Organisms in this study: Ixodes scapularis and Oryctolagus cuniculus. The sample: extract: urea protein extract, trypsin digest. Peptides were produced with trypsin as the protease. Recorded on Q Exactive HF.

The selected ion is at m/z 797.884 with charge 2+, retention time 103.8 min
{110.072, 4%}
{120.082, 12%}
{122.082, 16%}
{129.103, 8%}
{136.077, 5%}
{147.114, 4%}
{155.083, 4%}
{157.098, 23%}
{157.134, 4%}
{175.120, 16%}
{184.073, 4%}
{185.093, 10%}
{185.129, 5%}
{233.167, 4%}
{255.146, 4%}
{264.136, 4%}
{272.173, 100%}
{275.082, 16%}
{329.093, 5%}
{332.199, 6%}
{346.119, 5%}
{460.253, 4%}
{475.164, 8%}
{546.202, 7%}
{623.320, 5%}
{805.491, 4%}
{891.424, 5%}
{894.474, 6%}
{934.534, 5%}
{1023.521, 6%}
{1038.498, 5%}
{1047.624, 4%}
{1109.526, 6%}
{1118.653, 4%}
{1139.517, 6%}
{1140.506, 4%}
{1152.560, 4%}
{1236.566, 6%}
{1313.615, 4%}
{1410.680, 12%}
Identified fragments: 175.120: y1, 272.173: y2, 891.424: y7, 1038.498: y8, 1109.526: y9, 1313.615: y11, 1410.680: y12, 185.093: b2, 255.146: y2-NH3, 264.136: b3-H2O, 157.098: a2, 155.083: int(PG), 120.082: immonium F
Putative IDs:
* SPPGFAFVEFEDPR: secure
Modifications: none
Molecular formula: C75H103N17O22
Theoretical neutral mass: 1593.7464 Da
Explained intensity: 56%
Protein match: RSZp22 protein, putative (IscW_ISCW006562, B7PPR4)
Residues: 46-59
Protein's organism: Ixodes scapularis